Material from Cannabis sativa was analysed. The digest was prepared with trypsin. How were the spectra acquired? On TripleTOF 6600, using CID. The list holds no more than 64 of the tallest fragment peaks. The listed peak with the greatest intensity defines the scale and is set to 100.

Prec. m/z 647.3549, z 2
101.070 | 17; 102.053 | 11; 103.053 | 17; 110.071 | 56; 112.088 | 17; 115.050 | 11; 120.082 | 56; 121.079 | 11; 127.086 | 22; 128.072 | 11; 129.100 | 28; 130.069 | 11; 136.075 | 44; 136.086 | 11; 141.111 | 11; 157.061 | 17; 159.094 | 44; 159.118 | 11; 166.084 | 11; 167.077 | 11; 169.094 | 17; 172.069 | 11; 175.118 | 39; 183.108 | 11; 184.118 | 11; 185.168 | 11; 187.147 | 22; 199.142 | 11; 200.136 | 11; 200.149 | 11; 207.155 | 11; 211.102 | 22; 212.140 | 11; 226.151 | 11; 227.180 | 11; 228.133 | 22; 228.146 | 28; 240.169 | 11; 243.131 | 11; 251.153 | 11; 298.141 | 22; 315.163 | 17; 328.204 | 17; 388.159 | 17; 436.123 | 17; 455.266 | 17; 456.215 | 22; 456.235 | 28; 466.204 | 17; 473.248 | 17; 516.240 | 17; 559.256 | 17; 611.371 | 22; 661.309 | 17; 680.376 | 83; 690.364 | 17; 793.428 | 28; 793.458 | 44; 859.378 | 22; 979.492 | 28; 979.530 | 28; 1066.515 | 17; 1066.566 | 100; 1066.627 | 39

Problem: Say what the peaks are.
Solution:
- 175.118: y1 +R
- 680.376: y5
- 793.458: y6 +I
- 979.530: y7 +W
- 1066.566: y8 +S
- 228.133: b2 +IN
- 315.163: b3 +S
- 298.141: b3-NH3
- 200.136: a2
- 388.159: internal NSW
- 101.070: imm. Q
- 136.075: imm. Y
- 159.094: imm. W

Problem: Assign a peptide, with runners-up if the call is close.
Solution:
#1 INSWIYQITR (prob. 0.95)